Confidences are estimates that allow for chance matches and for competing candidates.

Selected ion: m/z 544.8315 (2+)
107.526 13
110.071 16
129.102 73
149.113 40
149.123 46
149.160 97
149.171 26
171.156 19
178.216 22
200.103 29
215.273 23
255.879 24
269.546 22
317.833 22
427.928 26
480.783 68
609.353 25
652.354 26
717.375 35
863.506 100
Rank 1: KPRKVSVFGA
Chance of being right: 0.60
Next best: none of these - 0.40
Assignments:
107.526 13 unassigned
110.071 16 unassigned
129.102 73 unassigned
149.113 40 unassigned
149.123 46 unassigned
149.160 97 unassigned
149.171 26 unassigned
171.156 19 unassigned
178.216 22 unassigned
200.103 29 unassigned
215.273 23 unassigned
255.879 24 unassigned
269.546 22 unassigned
317.833 22 unassigned
427.928 26 unassigned
480.783 68 y9++
609.353 25 unassigned
652.354 26 unassigned
717.375 35 unassigned
863.506 100 y8

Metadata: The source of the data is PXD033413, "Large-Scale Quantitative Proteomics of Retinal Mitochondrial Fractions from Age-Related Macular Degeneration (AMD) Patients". The biological material was derived from Homo sapiens. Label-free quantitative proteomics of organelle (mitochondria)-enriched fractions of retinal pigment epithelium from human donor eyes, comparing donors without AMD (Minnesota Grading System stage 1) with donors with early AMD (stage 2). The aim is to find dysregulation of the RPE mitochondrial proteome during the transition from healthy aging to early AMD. Recorded for this sample: material: retinal pigment epithelium, organelle-enriched fraction; clinical group: early AMD (Minnesota Grading System stage 2). Protein cleavage by trypsin. Spectra from Orbitrap Fusion Lumos.